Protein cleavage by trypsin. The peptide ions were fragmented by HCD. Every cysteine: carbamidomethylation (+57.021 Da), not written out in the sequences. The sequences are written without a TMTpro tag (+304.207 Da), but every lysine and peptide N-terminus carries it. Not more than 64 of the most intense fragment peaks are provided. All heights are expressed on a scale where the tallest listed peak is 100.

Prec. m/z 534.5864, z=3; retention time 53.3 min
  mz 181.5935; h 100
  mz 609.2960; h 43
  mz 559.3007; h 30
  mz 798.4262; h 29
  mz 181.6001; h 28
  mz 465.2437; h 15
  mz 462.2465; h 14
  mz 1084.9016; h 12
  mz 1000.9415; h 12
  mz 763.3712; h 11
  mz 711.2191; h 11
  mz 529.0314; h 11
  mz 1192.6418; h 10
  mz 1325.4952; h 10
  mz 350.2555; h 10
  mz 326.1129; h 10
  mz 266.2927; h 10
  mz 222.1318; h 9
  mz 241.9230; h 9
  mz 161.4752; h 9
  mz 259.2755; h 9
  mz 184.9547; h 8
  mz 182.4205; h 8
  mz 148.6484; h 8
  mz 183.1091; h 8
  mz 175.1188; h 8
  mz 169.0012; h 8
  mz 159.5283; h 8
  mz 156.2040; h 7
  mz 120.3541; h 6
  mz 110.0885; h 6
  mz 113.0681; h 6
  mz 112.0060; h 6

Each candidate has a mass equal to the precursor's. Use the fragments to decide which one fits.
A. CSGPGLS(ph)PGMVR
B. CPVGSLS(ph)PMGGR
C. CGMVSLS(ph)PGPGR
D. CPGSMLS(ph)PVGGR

Answer: A
For the b and y ions, the match counts are 6 for A, 2 for B, 2 for C and 2 for D.

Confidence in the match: very high, 99%
Fragment ions:
175.1188: y1
462.2465: y4
559.3007: y5
465.2437: b1
609.2960: b3
763.3712: b5
798.4262: y8-H3PO4